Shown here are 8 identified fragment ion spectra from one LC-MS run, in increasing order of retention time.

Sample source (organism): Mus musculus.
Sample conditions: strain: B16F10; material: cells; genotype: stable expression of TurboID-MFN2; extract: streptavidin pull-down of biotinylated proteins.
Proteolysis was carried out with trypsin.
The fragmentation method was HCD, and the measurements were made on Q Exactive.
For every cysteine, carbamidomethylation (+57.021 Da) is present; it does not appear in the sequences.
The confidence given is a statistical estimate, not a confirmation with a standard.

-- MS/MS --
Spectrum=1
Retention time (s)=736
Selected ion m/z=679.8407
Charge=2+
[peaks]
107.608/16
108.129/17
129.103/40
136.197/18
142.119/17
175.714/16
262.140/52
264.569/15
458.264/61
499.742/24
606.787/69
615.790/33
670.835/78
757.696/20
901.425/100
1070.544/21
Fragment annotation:
y1-H2O 129.103
y2 262.140
y4 458.264
b8^2+ 499.742
b10^2+ 606.787
p-H2O^2+ 670.835
b7 901.425
Proposed sequence: RPCEETKPVDK (probable, 90%)

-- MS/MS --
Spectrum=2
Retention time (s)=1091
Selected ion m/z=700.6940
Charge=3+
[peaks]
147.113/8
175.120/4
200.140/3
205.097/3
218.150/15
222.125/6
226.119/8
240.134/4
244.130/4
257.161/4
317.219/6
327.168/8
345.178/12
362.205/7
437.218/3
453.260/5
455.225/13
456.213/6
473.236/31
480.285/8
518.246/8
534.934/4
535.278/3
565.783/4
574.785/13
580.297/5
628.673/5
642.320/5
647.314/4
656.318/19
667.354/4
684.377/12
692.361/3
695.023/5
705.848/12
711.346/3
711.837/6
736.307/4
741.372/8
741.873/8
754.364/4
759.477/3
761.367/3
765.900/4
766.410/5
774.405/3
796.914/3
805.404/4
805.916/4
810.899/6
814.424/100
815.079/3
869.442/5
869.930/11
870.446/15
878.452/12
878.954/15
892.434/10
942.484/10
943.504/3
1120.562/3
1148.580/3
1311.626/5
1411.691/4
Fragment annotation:
y1 147.113
y2-H2O 200.140
y2 218.150
int(QP) 226.119
int(DK) 244.130
int(KQ) 257.161
y3 317.219
b3-H2O 327.168
b3 345.178
int(PAQR) 453.260
b4-H2O 455.225
b4-NH3 456.213
b4 473.236
y4 480.285
y16^3+ 628.673
p-NH3^3+ 695.023
b13^2+ 754.364
y13^2+ 765.900
y14-NH3^2+ 805.916
b14^2+ 810.899
y14^2+ 814.424
y15-H2O^2+ 869.442
y15-NH3^2+ 869.930
y15^2+ 878.452
y15^2+ iso1 878.954
b15^2+ 892.434
Proposed sequence: TDKQPAQRPSHCTIYVAK (secure, 99%)

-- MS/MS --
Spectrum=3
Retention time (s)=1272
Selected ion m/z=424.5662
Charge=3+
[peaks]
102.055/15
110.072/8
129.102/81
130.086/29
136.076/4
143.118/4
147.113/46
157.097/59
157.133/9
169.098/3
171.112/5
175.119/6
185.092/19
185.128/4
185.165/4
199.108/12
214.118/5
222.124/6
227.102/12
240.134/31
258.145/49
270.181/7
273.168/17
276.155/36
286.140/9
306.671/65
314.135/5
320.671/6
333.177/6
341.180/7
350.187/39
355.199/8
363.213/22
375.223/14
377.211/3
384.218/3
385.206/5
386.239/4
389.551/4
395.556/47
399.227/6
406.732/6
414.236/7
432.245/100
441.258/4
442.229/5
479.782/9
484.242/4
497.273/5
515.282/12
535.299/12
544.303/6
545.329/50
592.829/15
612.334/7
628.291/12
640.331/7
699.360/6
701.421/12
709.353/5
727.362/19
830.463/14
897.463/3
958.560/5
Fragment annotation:
immonium E 102.055
y1-H2O 129.102
y1-NH3 130.086
int(LG-CO) 143.118
y1 147.113
a2 157.097
int(LG) 171.112
b2 185.092
int(PE-CO) 199.108
int(PE) 227.102
y2-H2O 258.145
int(GVL) 270.181
y5^2+ 273.168
y2 276.155
b5^2+ 286.140
b3 314.135
int(PEK) 355.199
y3 375.223
y11^3+ 395.556
int(EGVL) 399.227
y8-H2O^2+ 406.732
y4-H2O 414.236
y4 432.245
b4 442.229
y9^2+ 479.782
int(PEKE) 484.242
y10-H2O^2+ 535.299
y10^2+ 544.303
y5 545.329
y11^2+ 592.829
b6 628.291
int(PEKEGV) 640.331
y7 701.421
b7-H2O 709.353
b7 727.362
y8 830.463
b9 897.463
y9 958.560
Proposed sequence: SPEKEGVLGVEK (secure, 99%)

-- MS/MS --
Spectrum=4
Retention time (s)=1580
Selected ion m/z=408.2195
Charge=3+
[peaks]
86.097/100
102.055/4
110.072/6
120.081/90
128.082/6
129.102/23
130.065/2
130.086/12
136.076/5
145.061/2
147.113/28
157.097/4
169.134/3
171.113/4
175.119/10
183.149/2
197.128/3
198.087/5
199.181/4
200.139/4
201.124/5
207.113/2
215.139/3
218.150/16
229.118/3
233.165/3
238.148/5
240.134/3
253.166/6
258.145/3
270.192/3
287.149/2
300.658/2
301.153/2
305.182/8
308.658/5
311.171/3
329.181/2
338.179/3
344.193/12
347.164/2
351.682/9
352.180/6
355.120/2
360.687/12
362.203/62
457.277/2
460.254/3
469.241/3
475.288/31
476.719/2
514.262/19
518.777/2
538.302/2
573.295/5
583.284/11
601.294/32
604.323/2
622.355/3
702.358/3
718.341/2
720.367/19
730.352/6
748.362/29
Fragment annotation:
immonium L/I 86.097
immonium E 102.055
immonium F 120.081
y1-H2O 129.102
y1-NH3 130.086
int(GS) 145.061
y1 147.113
int(LG) 171.113
y2-H2O 200.139
y2-NH3 201.124
y2 218.150
y5^2+ 238.148
int(LGS-H2O) 240.134
b2-NH3 253.166
int(LGS) 258.145
b2 270.192
b5^2+ 301.153
y3 305.182
int(LGSA) 329.181
y4-H2O 344.193
y4 362.203
y5-H2O 457.277
y5 475.288
b4 514.262
b5-H2O 583.284
b5 601.294
y6 622.355
a6 720.367
b6-H2O 730.352
b6 748.362
Proposed sequence: LREDSFLGSAK (secure, 99%)

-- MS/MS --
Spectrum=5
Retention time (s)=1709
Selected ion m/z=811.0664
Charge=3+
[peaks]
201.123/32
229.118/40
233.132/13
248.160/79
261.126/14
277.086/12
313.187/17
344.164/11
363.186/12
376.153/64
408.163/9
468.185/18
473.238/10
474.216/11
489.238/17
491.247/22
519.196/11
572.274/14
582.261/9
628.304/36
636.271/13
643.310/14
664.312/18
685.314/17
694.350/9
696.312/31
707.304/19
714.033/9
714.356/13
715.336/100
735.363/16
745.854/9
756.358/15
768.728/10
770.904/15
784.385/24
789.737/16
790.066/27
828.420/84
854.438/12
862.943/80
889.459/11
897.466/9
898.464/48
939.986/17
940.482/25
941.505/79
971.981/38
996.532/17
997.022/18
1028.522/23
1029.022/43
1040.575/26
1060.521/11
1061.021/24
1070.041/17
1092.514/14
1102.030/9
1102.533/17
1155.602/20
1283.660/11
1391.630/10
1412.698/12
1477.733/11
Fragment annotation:
a2 201.123
b2 229.118
int(M[Oxidation]L-CO) 233.132
y2 248.160
int(M[Oxidation]L) 261.126
int(EM[Oxidation]) 277.086
int(PSK) 313.187
y3 363.186
b3 376.153
int(M[Oxidation]LM[Oxidation]) 408.163
int(SHQD) 468.185
y4-H2O 473.238
y4-NH3 474.216
b4 489.238
y4 491.247
b5-CH4SO 572.274
y5 628.304
b5 636.271
b6-CH4SO 643.310
int(PSKEQD) 685.314
b12^2+ 696.312
b6 707.304
y6 715.336
b13^2+ 745.854
y13^2+ 770.904
p-CH4SO^3+ 789.737
p-CH4SO^3+ iso1 790.066
y7 828.420
y15-NH3^2+ 854.438
y15^2+ 862.943
y16-H2O^2+ 889.459
y16^2+ 898.464
y17-CH4SO^2+ 939.986
y17-CH4SO^2+ iso1 940.482
y8 941.505
y17^2+ 971.981
y18^2+ 1028.522
y18^2+ iso1 1029.022
y9 1040.575
y19-CH4SO^2+ 1070.041
b19^2+ 1092.514
y19^2+ 1102.030
y19^2+ iso1 1102.533
y10 1155.602
y11 1283.660
b12 1391.630
y12 1412.698
Proposed sequence: VEM[Oxidation]LM[Oxidation]APSKEQDVLLSHQDTK (secure, 99%)

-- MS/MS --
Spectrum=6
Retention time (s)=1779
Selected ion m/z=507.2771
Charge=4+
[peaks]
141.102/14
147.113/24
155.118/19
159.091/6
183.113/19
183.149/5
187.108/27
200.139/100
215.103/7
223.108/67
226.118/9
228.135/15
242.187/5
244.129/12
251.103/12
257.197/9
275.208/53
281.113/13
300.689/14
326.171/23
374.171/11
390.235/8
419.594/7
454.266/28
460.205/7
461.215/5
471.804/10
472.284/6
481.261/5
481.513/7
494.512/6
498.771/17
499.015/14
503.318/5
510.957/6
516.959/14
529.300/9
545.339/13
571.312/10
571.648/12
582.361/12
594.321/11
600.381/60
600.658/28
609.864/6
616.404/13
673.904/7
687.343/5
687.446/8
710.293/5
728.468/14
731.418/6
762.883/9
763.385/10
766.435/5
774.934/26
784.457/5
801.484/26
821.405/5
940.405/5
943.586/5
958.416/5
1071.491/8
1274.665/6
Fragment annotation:
y1 147.113
y3-NH3^2+ 187.108
a2 200.139
int(SY-CO) 223.108
b2 228.135
int(IK) 242.187
int(DK) 244.129
int(SY) 251.103
y2-H2O 257.197
y2 275.208
y5^2+ 300.689
int(PLD) 326.171
y3 390.235
int(KPLD) 454.266
int(SDKE) 460.205
y8^2+ 471.804
y4 503.318
y13^3+ 516.959
y9^2+ 545.339
y14^3+ 571.312
y14^3+ iso1 571.648
y5-H2O 582.361
y10^2+ 609.864
y11^2+ 673.904
y6 728.468
y12^2+ 731.418
y13^2+ 774.934
Proposed sequence: NISYSDKEFTIKPLDKK (secure, 99%)

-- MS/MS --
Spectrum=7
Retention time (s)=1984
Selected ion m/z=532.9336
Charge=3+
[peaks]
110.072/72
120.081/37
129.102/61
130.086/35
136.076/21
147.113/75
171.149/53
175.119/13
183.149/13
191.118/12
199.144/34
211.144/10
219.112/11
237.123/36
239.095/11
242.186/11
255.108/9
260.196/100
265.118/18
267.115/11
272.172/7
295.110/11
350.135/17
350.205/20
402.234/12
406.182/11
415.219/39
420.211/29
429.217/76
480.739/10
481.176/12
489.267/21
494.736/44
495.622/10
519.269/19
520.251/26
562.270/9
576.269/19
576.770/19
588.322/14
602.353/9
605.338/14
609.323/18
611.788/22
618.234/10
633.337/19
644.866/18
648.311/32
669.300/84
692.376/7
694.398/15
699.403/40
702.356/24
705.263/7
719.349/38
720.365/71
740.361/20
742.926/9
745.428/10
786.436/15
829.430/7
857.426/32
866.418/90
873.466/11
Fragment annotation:
immonium H 110.072
immonium F 120.081
y1-H2O 129.102
y1-NH3 130.086
immonium Y 136.076
y1 147.113
y2-H2O 242.186
b2-NH3 255.108
y2 260.196
int(MY-CO) 267.115
int(MY) 295.110
int(YAD) 350.135
b7-H2O^2+ 420.211
b7^2+ 429.217
int(MYAD) 481.176
b8^2+ 494.736
b4 520.251
b9^2+ 576.269
b9^2+ iso1 576.770
a5 605.338
y5 609.323
b10^2+ 611.788
b5 633.337
b11^2+ 669.300
a6 692.376
b6-H2O 702.356
b6 720.365
y6 740.361
a7 829.430
b7 857.426
Proposed sequence: DRFTISHMYADIK (secure, 99%)
Looks chimeric with: VVFAELACR (2+, m/z 532.78): y1 175.119, b2 199.144, y4 519.269, y5 648.311, y6 719.349, y7 866.418

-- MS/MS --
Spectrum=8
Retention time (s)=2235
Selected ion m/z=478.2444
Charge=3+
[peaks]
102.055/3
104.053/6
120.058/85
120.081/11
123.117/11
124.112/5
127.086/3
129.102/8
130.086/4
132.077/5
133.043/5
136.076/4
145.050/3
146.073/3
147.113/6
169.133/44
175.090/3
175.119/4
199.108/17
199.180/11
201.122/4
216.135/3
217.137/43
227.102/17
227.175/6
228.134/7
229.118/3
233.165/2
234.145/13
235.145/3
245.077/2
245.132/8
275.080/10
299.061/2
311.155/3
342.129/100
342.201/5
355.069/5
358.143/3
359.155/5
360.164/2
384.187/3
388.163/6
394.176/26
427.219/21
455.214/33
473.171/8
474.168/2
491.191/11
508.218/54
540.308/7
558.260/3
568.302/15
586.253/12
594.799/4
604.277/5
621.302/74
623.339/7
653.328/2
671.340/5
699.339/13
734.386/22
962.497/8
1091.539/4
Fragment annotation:
immonium E 102.055
immonium M 104.053
y1-H2O 129.102
y1-NH3 130.086
immonium C(cam) 133.043
y1 147.113
y2-H2O 216.135
a2 217.137
y2 234.145
b2 245.132
y5^2+ 311.155
int(PED) 342.129
int(DII) 342.201
int(MPE) 358.143
int(INC) 388.163
y3 394.176
int(PEDI) 455.214
int(MPED) 473.171
y4-NH3 491.191
y4 508.218
a5 558.260
b5 586.253
y10^2+ 594.799
y5-NH3 604.277
y5 621.302
a6 671.340
b6 699.339
y6 734.386
y8 962.497
y9 1091.539
Proposed sequence: IMPEDIIINCSK (secure, 99%)